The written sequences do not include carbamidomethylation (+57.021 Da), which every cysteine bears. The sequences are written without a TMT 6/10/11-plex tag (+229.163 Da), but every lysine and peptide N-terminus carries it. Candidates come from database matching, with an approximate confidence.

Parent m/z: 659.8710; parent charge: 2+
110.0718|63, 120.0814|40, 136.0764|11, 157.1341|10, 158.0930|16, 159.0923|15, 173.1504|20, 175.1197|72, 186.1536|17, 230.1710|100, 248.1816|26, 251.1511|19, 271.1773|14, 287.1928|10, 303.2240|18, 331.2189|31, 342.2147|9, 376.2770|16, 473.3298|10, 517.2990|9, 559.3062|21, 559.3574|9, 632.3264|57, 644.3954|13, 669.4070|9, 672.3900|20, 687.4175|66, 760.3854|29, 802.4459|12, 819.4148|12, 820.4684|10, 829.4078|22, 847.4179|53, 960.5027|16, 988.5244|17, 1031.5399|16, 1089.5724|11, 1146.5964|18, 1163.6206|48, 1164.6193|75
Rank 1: TWN[+0.9840]QSIALR (almost certain)
Theoretical neutral mass: 1317.7244 Da; Precursor error: +2.3 ppm; Share of listed intensity explained: 57%; Cleavages seen: 8 of 8; From protein: Coagulation factor V (F5, O88783); Protein positions: 2166-2174; Taxon: Mus musculus; Measured neutral mass: 1317.727 Da
Fragment annotation:
158.09	y1-NH3
159.09	immonium W
175.12	y1
230.17	whole tag
271.18	y2-NH3
303.22	a1
331.22	b1
342.21	y3-NH3
517.30	b2
559.36	y5
632.33	b3
669.41	y6-H2O
687.42	y6
760.39	b4
802.45	y7
819.41	a5
829.41	b5-H2O
847.42	b5
960.50	b6
988.52	y8
1031.54	b7

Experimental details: Organism of origin: Mus musculus. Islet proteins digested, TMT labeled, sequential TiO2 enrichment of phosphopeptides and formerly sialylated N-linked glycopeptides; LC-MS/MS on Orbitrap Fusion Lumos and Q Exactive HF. Recorded for this sample: strain: C57BL/6J; material: pancreatic islets.